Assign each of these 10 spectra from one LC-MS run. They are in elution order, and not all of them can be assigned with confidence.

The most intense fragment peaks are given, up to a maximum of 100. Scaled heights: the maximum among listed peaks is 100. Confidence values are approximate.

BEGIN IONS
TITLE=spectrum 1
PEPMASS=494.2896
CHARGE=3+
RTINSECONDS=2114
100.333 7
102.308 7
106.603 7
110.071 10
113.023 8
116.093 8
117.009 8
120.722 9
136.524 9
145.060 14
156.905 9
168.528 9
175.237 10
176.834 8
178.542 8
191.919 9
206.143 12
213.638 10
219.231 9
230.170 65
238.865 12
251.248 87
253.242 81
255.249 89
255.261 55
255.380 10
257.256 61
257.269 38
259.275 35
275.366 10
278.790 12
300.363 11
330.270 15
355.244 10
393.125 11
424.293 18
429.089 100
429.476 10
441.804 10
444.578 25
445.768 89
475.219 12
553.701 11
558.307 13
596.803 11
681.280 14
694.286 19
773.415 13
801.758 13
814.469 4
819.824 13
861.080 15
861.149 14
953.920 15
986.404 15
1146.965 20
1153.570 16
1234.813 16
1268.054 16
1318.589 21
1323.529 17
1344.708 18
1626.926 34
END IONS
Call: no reliable match

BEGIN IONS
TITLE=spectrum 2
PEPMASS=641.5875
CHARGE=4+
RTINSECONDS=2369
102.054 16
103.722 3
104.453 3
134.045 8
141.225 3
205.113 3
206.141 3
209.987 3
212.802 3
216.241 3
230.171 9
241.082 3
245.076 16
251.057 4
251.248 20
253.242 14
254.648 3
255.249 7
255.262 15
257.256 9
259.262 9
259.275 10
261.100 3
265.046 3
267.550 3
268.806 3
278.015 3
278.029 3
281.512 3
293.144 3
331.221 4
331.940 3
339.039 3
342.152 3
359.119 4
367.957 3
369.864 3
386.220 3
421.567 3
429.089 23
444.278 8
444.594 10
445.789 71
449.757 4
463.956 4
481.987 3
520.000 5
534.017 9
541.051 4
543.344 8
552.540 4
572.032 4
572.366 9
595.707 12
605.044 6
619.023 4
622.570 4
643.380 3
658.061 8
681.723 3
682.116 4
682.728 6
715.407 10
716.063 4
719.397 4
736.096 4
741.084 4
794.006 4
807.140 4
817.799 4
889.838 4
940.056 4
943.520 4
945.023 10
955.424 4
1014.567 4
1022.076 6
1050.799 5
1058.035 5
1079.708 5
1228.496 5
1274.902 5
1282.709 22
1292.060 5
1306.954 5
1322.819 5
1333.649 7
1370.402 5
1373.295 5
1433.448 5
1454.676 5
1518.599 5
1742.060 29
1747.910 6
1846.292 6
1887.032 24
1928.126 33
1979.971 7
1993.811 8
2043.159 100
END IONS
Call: unknown

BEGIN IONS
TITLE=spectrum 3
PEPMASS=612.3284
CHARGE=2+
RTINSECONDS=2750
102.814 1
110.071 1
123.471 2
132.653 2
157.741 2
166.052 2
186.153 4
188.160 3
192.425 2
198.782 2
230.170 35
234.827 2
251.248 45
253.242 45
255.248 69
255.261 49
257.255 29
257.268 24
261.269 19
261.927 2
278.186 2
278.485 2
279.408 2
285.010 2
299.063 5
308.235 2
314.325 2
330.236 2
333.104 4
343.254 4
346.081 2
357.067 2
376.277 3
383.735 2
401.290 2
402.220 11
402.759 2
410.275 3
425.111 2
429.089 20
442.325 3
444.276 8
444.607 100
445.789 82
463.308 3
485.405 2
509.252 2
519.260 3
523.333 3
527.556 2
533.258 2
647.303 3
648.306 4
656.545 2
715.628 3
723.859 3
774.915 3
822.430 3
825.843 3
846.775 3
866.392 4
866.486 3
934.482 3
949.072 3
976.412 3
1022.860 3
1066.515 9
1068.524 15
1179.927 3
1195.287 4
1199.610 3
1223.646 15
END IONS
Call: (+229.16)-GDMNNSK(+229.16) (tentative, 60%)
Peak assignments:
mz,ion
230.170,tag ion
376.277,y1
402.220,b2
463.308,y2
533.258,b3
647.303,b4
822.430,y5
1223.646,precursor

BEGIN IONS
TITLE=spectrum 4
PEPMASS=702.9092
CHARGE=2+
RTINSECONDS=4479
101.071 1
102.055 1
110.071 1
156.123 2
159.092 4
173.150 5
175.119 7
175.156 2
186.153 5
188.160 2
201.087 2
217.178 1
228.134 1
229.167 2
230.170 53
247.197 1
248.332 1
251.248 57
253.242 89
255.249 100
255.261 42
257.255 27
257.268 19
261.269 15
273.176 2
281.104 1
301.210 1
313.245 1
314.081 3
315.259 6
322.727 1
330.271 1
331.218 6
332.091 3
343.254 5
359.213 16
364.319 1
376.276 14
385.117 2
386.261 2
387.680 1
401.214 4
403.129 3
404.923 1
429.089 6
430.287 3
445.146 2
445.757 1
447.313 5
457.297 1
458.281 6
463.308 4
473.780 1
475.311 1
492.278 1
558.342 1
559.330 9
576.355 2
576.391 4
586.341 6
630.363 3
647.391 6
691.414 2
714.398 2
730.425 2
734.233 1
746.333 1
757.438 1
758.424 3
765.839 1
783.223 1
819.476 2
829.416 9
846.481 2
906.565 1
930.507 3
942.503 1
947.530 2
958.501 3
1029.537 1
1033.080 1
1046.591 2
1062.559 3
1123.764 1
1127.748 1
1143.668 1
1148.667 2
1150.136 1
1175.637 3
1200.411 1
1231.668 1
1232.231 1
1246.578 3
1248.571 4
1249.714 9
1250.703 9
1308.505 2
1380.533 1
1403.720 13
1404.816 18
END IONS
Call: (+229.16)-EVQQDLSK(+229.16) (fair, 80%); or (+229.16)-LDQENLSK(+229.16) (speculative, 5%)
Peak assignments, assuming the first:
mz,ion
101.071,immonium Q
102.055,immonium E
230.170,tag ion
331.218,a1
359.213,b1
376.276,y1
430.287,a2
458.281,b2
463.308,y2
558.342,a3
576.391,y3
586.341,b3
691.414,y4
714.398,b4
819.476,y5
829.416,b5
930.507,y6-NH3
942.503,b6
947.530,y6
1029.537,b7
1046.591,y7
1404.816,precursor

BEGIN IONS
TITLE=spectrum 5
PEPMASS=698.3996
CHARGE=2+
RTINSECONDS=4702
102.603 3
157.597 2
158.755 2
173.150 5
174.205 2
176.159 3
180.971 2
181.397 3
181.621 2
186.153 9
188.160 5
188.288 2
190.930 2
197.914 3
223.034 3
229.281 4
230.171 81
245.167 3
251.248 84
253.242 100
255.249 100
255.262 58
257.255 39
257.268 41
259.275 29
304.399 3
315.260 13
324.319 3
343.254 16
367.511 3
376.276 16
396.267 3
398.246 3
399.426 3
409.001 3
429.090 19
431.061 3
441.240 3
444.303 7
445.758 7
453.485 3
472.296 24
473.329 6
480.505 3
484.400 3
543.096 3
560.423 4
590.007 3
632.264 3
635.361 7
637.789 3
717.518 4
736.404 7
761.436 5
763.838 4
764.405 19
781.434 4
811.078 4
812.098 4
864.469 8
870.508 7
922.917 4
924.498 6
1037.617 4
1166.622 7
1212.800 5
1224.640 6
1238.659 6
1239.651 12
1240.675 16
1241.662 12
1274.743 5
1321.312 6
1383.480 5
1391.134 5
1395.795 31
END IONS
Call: (+229.16)-LEYEQQK(+229.16) (tentative, 55%)
Peak assignments:
mz,ion
230.171,tag ion
315.260,a1
343.254,b1
376.276,y1
444.303,a2
472.296,b2
635.361,b3
736.404,a4
761.436,y4
764.405,b4
924.498,y5
1395.795,precursor

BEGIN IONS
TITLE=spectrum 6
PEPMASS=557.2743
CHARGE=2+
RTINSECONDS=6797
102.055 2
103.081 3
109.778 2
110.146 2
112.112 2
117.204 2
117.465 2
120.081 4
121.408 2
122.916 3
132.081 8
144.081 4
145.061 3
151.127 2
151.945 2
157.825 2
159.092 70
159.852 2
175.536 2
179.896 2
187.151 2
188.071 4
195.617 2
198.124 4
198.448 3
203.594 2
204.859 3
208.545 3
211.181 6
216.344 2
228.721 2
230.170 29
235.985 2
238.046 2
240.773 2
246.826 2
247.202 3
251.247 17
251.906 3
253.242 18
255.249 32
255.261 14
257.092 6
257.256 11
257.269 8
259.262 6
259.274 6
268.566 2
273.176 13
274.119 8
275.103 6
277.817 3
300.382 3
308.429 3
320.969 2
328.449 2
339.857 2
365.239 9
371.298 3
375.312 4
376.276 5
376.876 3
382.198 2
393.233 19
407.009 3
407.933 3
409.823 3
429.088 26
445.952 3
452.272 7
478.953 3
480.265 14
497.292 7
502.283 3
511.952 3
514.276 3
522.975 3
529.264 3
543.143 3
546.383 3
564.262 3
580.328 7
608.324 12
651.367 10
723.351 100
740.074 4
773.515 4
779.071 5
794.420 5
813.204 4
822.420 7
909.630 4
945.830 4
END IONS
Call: (+229.16)-YSQDVWS (tentative, 40%)
Peak assignments:
mz,ion
159.092,immonium W
230.170,tag ion
274.119,y2-H2O
365.239,a1
393.233,b1
452.272,a2
480.265,b2
580.328,a3
608.324,b3
723.351,b4
794.420,a5
822.420,b5

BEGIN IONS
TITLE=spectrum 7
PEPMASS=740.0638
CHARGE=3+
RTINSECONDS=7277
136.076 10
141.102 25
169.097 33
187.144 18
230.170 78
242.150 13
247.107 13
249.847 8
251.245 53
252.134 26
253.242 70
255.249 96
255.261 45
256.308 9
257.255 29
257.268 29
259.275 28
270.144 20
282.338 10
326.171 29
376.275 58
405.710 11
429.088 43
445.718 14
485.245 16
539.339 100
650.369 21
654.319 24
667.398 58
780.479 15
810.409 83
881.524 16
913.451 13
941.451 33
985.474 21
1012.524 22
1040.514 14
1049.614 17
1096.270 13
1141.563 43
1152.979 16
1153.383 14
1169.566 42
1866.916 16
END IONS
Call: not identified

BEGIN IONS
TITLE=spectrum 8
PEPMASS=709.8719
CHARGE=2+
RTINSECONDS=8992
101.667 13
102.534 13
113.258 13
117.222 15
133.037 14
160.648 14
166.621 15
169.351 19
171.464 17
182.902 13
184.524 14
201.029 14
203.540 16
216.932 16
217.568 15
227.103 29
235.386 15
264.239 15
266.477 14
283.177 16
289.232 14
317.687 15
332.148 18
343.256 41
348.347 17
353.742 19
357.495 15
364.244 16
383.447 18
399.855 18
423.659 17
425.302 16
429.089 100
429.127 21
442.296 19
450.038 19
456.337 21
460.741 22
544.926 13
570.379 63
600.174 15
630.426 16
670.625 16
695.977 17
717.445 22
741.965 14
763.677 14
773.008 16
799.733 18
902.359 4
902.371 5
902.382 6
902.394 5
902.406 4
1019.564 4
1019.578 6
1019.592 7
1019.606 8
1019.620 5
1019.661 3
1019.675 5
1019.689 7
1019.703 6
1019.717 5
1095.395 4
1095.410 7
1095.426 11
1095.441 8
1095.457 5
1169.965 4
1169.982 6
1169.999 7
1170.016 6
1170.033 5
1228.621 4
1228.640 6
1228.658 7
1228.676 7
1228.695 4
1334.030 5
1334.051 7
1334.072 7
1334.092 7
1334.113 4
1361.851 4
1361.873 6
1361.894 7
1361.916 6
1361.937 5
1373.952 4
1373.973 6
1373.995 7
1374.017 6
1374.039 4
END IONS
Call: no confident match

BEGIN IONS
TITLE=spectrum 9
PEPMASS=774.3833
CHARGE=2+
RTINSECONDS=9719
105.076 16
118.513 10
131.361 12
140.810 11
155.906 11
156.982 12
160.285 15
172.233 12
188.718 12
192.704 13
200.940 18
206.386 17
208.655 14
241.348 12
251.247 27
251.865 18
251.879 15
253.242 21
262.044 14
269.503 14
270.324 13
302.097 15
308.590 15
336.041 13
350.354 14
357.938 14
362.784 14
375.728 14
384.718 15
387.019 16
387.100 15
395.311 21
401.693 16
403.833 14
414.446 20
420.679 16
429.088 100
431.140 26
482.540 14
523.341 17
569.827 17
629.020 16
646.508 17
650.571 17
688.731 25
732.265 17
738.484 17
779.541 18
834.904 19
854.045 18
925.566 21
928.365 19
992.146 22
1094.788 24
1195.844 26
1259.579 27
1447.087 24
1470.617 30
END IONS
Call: (+42.01)-GSDEAYNFVFK(+229.16) (speculative, 35%)
Peak assignments:
mz,ion
302.097,b3
431.140,b4
523.341,y2

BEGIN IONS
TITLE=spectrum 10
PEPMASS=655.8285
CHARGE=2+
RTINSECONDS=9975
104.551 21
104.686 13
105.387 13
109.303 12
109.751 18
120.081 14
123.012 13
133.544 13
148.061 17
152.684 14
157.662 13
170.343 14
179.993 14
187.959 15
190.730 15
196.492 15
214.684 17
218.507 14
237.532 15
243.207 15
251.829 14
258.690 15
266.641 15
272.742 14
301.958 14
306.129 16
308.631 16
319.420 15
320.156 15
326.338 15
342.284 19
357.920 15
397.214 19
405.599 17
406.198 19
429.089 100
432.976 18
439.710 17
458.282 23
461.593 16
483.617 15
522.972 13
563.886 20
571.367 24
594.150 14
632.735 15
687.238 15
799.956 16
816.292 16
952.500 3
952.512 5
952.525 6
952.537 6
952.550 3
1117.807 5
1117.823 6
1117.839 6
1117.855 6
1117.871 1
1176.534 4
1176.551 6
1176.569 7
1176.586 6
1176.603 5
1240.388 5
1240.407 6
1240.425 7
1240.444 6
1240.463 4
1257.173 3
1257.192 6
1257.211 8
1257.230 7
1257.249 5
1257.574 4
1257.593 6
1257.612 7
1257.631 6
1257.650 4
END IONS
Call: unknown

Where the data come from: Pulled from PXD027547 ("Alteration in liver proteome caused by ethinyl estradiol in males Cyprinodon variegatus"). Source species: Cyprinodon variegatus. Enzymatic digestion was performed using trypsin. Instrument of acquisition: LTQ Orbitrap Elite.